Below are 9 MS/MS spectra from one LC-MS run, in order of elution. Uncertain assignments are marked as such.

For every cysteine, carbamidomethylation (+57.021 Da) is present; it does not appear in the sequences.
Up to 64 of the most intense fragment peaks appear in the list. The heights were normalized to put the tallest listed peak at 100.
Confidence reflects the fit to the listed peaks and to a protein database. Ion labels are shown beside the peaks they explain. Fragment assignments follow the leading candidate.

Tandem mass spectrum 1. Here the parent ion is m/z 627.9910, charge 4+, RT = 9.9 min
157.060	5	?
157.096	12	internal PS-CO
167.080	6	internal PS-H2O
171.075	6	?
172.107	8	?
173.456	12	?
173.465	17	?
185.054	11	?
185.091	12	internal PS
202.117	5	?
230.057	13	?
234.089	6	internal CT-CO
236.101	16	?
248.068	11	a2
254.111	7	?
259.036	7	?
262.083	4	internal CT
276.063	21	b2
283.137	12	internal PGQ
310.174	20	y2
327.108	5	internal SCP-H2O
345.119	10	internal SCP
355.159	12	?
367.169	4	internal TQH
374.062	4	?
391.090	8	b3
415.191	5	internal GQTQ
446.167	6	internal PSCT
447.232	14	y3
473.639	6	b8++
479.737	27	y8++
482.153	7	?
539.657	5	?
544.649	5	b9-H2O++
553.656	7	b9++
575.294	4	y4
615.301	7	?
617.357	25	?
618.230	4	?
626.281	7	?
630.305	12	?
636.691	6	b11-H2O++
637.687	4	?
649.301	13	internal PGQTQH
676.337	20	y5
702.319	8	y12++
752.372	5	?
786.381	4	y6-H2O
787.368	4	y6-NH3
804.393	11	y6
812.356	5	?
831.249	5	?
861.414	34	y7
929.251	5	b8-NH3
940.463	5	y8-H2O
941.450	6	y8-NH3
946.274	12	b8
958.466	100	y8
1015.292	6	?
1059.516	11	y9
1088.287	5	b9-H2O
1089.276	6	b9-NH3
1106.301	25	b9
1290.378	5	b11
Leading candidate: CDDGCHNSCPSCTPGQTQHYK
Estimated confidence: 99%
Elemental formula: C97H145N33O38S4
Backbone bonds with an ion: 13 of 20
Specificity: one end was not made by the enzyme

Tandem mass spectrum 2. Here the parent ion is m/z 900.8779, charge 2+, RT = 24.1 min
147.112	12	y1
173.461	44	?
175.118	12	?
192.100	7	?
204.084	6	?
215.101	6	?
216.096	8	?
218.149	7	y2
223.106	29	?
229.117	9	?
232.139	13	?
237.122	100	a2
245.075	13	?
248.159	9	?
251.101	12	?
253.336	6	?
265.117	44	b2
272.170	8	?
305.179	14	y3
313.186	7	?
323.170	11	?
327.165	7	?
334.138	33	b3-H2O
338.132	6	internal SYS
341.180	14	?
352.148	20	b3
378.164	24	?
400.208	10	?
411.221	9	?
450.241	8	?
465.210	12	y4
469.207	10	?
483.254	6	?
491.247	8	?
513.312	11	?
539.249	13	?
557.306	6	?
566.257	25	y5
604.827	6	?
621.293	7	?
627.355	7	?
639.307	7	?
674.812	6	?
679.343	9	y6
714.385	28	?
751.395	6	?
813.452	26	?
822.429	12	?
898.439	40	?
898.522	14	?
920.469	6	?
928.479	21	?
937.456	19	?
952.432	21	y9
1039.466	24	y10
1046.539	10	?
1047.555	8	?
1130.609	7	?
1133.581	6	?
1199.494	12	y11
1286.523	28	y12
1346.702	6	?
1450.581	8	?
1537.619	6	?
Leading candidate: TYSYSCSGSEITCSAK
Estimated confidence: 99%
Elemental formula: C73H113N19O30S2
Backbone bonds with an ion: 12 of 15
Specificity: one end was not made by the enzyme

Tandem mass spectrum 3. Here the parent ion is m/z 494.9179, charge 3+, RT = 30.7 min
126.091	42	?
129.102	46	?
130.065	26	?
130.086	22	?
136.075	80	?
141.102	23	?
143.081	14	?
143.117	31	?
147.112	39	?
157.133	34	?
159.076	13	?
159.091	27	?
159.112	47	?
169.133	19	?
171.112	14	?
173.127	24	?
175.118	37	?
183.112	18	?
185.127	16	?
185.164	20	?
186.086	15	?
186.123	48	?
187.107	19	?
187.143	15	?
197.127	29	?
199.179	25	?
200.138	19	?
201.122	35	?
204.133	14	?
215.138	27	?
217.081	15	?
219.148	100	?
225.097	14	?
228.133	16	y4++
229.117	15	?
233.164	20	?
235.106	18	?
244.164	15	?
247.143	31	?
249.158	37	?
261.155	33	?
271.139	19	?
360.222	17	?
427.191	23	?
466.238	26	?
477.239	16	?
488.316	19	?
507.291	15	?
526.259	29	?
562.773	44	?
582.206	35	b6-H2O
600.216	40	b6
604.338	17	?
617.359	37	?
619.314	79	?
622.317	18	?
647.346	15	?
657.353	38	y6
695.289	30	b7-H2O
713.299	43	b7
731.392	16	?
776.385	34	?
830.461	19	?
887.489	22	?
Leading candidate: HTCGGSLITTSHVL
Estimated confidence: 75%

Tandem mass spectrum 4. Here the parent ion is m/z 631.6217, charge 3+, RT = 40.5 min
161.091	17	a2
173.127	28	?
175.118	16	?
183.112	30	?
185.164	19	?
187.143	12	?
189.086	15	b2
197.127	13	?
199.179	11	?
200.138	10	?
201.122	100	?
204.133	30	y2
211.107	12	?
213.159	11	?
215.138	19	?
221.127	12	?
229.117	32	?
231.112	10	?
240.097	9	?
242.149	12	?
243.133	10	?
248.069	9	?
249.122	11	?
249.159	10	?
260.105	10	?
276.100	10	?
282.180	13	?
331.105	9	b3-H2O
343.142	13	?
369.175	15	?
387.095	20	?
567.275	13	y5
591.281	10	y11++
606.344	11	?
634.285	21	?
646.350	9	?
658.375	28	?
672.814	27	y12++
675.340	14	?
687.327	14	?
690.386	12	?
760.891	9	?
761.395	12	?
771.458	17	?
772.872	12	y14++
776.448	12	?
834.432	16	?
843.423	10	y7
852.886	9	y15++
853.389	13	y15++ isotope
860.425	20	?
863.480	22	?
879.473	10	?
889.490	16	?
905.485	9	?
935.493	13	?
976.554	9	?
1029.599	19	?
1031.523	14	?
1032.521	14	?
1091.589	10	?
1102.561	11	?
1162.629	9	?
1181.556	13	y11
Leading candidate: STCSIYGSGHYITFDGK
Estimated confidence: 90%
Elemental formula: C83H121N21O28S
Backbone bonds with an ion: 7 of 16
Specificity: one end was not made by the enzyme

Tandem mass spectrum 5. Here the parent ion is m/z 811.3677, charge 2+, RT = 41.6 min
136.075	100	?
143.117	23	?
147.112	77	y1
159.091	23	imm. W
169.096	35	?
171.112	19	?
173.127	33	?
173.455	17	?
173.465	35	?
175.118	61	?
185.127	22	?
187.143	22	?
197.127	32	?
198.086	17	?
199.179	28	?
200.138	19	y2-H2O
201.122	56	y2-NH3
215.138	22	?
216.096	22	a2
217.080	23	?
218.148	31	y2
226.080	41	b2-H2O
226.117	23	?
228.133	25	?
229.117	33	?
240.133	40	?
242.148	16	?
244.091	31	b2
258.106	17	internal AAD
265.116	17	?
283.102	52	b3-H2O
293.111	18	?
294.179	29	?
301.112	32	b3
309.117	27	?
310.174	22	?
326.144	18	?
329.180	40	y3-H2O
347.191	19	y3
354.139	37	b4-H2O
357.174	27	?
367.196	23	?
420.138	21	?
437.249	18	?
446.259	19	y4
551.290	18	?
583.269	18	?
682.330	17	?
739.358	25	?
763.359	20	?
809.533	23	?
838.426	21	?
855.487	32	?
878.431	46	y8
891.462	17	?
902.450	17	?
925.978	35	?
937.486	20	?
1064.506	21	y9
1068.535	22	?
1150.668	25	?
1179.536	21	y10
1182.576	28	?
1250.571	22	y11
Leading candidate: ENGAADWGNNFVEAK
Estimated confidence: 99%
Elemental formula: C70H100N20O25
Backbone bonds with an ion: 10 of 14
Specificity: one end was not made by the enzyme

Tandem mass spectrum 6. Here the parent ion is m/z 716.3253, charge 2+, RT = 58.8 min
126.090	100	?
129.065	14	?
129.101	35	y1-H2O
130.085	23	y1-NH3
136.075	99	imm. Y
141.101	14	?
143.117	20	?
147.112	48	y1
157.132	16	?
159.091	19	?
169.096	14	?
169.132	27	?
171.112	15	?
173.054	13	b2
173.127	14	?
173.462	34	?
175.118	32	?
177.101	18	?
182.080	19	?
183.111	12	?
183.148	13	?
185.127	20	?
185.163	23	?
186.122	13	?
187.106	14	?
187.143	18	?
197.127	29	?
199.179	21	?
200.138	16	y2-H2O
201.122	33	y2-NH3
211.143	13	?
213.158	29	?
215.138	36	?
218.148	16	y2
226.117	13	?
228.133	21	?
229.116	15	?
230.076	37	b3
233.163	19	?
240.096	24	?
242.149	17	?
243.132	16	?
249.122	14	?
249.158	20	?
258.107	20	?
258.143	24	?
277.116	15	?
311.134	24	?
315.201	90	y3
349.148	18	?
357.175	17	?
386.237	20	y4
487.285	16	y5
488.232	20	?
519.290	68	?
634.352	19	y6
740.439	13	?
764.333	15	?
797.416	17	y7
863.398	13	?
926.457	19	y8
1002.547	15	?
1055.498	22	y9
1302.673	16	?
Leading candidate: N[Deamidated]GGFEEYFTAPAK
Estimated confidence: 95%
Elemental formula: C66H90N14O22
Backbone bonds with an ion: 11 of 12

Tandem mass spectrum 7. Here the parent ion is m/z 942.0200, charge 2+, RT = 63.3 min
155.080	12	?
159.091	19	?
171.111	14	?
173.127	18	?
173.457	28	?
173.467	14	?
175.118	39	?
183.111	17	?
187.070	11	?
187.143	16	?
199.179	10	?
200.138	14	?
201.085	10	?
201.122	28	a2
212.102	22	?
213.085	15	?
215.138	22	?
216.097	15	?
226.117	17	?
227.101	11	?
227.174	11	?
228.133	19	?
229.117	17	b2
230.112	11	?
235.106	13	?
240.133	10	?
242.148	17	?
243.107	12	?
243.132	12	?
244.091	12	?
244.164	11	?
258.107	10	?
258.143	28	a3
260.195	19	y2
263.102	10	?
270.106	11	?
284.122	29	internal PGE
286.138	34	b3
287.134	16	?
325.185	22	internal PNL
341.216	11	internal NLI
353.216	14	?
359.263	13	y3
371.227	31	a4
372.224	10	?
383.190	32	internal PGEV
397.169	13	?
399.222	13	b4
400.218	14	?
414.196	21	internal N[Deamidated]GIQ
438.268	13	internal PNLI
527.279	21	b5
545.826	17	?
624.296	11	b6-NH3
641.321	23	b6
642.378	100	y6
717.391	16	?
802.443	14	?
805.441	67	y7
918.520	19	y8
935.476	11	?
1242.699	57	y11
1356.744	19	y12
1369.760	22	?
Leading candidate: LN[Deamidated]GIQNPNLIYPGEVLK
Estimated confidence: 95%
Elemental formula: C86H139N21O26
Backbone bonds with an ion: 10 of 16

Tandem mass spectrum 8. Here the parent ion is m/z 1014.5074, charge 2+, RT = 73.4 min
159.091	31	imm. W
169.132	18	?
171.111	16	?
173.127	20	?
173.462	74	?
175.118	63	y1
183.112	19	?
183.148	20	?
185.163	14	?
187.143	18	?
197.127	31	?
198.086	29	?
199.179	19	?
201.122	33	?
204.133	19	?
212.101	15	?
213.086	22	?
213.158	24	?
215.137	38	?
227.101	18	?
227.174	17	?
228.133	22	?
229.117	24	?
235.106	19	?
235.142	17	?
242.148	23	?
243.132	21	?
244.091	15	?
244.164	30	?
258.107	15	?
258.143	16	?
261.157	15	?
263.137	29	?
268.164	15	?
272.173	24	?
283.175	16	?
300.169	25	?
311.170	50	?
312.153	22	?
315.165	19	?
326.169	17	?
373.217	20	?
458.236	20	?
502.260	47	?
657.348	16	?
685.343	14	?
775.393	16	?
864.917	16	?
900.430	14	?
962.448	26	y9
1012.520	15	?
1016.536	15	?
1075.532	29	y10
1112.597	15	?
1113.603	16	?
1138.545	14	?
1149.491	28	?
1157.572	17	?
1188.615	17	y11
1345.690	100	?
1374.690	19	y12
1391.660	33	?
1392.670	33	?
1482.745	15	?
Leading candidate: LAPDQ[Deamidated]GAWIINLTGSEADR
Estimated confidence: 70%

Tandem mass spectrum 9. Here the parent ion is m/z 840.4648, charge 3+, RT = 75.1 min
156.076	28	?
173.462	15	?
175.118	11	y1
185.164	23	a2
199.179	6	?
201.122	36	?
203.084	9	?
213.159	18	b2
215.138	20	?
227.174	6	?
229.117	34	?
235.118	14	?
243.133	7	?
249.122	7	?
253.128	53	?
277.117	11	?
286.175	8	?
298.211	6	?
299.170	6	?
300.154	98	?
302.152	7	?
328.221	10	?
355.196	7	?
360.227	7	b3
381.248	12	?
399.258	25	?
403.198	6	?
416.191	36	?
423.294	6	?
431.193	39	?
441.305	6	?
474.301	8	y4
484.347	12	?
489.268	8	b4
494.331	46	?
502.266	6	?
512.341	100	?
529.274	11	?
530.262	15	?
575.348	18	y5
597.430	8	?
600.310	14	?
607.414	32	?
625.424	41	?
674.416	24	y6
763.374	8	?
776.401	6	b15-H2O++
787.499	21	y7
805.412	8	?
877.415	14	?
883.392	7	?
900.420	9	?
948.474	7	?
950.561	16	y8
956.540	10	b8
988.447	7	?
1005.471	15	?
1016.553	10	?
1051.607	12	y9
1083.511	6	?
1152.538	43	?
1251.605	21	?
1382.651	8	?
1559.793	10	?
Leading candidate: LVFEPLKEPGEGATTYLVTSVLR
Estimated confidence: 99%
Elemental formula: C116H187N27O35
Backbone bonds with an ion: 11 of 22
Specificity: one end was not made by the enzyme

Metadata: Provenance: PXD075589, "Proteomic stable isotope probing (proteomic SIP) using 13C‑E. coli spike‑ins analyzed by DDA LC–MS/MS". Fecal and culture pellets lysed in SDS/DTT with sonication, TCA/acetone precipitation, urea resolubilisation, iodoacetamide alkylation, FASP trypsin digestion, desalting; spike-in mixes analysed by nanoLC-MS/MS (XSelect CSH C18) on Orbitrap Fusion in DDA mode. The protease here was trypsin. MS instrument: Orbitrap Fusion | fragmentation: HCD.